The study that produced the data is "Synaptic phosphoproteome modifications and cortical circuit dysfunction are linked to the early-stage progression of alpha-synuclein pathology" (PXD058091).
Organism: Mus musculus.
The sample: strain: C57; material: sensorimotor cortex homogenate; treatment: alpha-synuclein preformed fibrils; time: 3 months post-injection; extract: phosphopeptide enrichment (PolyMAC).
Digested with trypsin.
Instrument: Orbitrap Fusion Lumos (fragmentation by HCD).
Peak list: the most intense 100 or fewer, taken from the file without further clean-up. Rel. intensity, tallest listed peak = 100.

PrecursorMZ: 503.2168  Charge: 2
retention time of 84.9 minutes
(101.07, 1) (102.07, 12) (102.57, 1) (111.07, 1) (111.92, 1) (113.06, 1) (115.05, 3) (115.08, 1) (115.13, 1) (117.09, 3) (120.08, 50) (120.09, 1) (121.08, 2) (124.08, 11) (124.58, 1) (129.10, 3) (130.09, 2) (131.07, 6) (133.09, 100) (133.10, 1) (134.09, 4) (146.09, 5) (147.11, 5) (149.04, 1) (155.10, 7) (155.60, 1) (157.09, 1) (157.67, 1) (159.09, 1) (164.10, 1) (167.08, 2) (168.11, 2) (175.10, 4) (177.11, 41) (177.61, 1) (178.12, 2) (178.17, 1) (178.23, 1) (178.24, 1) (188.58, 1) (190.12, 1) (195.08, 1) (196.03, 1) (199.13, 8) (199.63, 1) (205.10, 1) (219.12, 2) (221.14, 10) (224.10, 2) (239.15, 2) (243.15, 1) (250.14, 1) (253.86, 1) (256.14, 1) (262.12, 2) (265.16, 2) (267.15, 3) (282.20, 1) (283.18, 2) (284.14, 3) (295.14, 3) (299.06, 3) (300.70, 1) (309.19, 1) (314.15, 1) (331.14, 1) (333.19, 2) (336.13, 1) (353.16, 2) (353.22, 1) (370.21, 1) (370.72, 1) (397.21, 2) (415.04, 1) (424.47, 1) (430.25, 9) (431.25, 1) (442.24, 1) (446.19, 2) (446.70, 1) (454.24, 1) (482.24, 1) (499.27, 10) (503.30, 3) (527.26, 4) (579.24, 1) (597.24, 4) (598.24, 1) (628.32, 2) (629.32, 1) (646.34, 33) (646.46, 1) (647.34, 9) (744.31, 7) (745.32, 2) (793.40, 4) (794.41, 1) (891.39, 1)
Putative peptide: GGFFS[+79.9663]PWK (prob. 0.99)
Modified residues: phosphorylation on S5
Formula: C47H61N10O13P
Calculated mass: 1004.4157 Da
Precursor error: +3.3 ppm
Bond coverage: 6 of 7
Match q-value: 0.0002
Precursor neutral mass: 1004.419 Da
Order not shown by the fragments: none
Assigned peaks: 115.05 b2, 120.08 imm. F, 121.08 imm. F isotope, 129.10 y1-H2O, 130.09 y1-NH3, 147.11 y1, 159.09 imm. W, 250.14 y4-H3PO4++, 262.12 b3, 333.19 y2, 397.21 y6-H3PO4++, 430.25 y3, 431.25 y3 isotope, 446.19 y6++, 446.70 y6++ isotope, 499.27 y4-H3PO4, 579.24 y4-H2O, 597.24 y4, 598.24 y4 isotope, 646.34 y5-H3PO4, 647.34 y5-H3PO4 isotope, 744.31 y5, 745.32 y5 isotope, 793.40 y6-H3PO4, 794.41 y6-H3PO4 isotope